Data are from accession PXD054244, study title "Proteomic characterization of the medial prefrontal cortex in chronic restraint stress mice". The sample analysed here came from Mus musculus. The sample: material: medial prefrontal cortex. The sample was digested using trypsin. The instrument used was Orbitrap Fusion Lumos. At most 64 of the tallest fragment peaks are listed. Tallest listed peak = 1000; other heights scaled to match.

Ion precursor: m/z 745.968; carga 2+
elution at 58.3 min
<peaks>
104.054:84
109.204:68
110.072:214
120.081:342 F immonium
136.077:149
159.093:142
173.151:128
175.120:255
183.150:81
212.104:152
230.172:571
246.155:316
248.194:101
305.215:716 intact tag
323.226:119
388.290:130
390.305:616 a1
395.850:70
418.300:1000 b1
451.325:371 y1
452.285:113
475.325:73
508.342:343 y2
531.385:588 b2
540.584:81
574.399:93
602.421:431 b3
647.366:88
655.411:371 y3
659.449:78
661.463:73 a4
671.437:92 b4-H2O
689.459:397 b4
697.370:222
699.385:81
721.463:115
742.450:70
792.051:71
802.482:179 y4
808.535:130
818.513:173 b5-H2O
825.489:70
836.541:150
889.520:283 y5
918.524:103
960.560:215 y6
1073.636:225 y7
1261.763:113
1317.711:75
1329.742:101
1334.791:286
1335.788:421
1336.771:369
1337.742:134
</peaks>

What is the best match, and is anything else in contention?
[+304.2071]-ILASFFGK[+304.2071], probability 99%

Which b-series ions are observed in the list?
b1, b2, b3 and b4.